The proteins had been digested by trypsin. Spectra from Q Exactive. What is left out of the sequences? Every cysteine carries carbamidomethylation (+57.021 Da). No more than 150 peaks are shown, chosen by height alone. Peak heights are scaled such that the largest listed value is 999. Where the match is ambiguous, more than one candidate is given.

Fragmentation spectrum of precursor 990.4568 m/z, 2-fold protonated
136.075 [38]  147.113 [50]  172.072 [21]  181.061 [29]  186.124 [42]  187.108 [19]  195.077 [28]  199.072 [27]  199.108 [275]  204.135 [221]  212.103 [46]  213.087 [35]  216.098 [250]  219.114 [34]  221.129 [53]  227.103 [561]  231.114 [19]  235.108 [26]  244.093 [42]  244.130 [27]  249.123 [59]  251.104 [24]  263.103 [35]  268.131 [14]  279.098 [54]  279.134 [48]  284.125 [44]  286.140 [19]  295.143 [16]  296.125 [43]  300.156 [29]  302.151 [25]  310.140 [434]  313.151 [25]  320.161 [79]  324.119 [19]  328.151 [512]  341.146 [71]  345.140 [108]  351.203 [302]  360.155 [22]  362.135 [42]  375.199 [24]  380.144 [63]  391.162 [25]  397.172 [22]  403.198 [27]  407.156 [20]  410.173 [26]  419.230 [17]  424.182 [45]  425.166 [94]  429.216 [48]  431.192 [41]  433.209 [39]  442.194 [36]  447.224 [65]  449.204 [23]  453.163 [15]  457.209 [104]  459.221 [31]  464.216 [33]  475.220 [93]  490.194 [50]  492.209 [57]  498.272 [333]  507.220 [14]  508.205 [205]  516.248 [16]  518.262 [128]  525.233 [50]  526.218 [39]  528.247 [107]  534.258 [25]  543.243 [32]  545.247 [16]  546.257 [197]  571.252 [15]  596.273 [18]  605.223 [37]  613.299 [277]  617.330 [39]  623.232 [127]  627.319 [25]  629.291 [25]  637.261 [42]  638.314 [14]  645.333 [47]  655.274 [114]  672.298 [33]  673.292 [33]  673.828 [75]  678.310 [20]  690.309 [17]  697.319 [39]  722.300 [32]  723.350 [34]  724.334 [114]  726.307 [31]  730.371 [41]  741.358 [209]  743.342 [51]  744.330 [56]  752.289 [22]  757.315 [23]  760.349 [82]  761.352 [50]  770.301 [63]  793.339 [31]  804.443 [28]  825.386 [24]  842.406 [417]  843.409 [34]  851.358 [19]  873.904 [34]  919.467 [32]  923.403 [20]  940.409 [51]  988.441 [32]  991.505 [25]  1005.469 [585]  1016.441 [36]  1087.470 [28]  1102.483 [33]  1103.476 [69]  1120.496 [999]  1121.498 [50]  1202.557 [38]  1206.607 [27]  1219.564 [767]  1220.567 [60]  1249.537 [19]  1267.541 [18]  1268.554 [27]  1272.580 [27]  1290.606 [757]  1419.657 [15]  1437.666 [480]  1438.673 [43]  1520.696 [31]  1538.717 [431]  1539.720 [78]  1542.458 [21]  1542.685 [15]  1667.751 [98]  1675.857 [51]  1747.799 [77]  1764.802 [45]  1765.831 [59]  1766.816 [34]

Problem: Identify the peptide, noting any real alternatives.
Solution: TNPETFAVDYTQDFFGK
Posterior probability: 99%
Alternatives: none

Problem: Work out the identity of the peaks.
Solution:
- y9, 1120.50
- y10, 1219.56
- y11, 1290.61
- y8, 1005.47
- int(PE), 227.10
- int(PET), 328.15
- y12, 1437.67
- int(PET-H2O), 310.14
- y13, 1538.72
- y7, 842.41
- y4, 498.27
- y3, 351.20
- y5, 613.30
- int(PE-CO), 199.11
- b2, 216.10
- y2, 204.14
- y6, 741.36
- int(DYTQ), 508.21
- int(PETFA), 546.26
- y6-NH3, 724.33
- int(TQD), 345.14
- y14, 1667.75
- b4-NH3, 425.17
- int(PETF), 475.22
- int(TFA), 320.16
- y13 isotope, 1539.72
- y15-NH3, 1747.80
- int(NPE), 341.15
- y9-NH3, 1103.48
- int(DYT), 380.14
- y10 isotope, 1220.57
- int(TF), 249.12
- int(TQDF), 492.21
- int(DY), 279.10
- int(TF-CO), 221.13
- b7-H2O, 743.34
- y9 isotope, 1121.50
- b5-H2O, 525.23
- y1, 147.11
- int(NP), 212.10
- y15, 1764.80
- b4-H2O, 424.18
- b3-NH3, 296.13
- y12 isotope, 1438.67
- y2-H2O, 186.12
- int(DYT-H2O), 362.14
- int(QD), 244.09
- int(FAVD), 433.21
- b5-NH3, 526.22
- Imm-Y, 136.08
- b4, 442.19
- int(DF), 263.10
- int(FA), 219.11
- y7 isotope, 843.41
- y15-H2O++, 873.90
- y6-H2O, 723.35
- b6-H2O, 672.30
- y9-H2O, 1102.48
- b5, 543.24
- y8-NH3, 988.44
- y13-H2O, 1520.70
- b2-NH3, 199.07
- y11-H2O, 1272.58
- int(DF-CO), 235.11
- int(DFF), 410.17
- int(QDF), 391.16
- b3, 313.15
- int(TFA-H2O), 302.15
- int(DY-CO), 251.10
- y7-NH3, 825.39
- int(ETFA), 449.20
- int(AVD), 286.14
- int(TF-H2O), 231.11
- y2-NH3, 187.11
- y5-NH3, 596.27
- b6, 690.31
- int(TFAV), 419.23
- b3-H2O, 295.14
- y12-H2O, 1419.66

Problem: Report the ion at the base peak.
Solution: m/z 1120.496 is y9: the last 9 residues (DYTQDFFGK), charge 1+.

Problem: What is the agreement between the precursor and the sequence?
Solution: theoretical_mz=990.4547; error=+2.1 ppm.

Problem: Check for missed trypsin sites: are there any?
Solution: None were missed.

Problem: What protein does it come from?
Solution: Asparagine--tRNA ligase (asnS, A0AAE6M6Y3, Treponema phagedenis), residues 195 to 211.